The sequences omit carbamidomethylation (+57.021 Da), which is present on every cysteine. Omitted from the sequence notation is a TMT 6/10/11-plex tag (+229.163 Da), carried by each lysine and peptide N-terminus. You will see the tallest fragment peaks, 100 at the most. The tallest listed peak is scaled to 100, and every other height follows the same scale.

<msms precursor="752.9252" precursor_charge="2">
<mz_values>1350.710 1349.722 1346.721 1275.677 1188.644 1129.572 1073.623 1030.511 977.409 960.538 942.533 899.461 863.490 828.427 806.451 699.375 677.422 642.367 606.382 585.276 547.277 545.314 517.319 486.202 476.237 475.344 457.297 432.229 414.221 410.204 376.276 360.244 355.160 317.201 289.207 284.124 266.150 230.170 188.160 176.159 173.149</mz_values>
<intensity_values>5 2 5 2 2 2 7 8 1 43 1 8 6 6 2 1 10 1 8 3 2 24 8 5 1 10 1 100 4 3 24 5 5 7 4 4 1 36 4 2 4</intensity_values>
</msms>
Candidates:
* SDIPGEAMVK | near certain, 99%
PTMs: only the fixed ones
Chemical formula: C60[13C]8H115N13[15N]2O20S
Precursor mass error: -0.9 ppm
Cleavages seen: 9 of 9
Protein: Casein kinase II subunit beta (CSNK2B, P67870)
Residues: 125-134
Species: Homo sapiens
Measured neutral mass: 1503.836 Da
Specificity: one end was not made by the enzyme
Peak assignments: 376.28 (y_1); 475.34 (y_2); 606.38 (y_3); 677.42 (y_4); 806.45 (y_5); 863.49 (y_6); 960.54 (y_7); 1073.62 (y_8); 1188.64 (y_9); 317.20 (b_1); 432.23 (b_2); 545.31 (b_3); 642.37 (b_4); 699.38 (b_5); 828.43 (b_6); 899.46 (b_7); 1030.51 (b_8); 1129.57 (b_9); 942.53 (y_7-H2O); 414.22 (b_2-H2O); 289.21 (a_1); 517.32 (a_3); 284.12 (PGE internal); 355.16 (PGEA internal); 486.20 (PGEAM internal); 230.17 (whole tag)

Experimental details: Species: Homo sapiens. Sample conditions: material: lysate mix of HEK293, K-562, HepG2 cells and placenta; method: kinobeads pull-down, TMT labelled. The protease here was trypsin.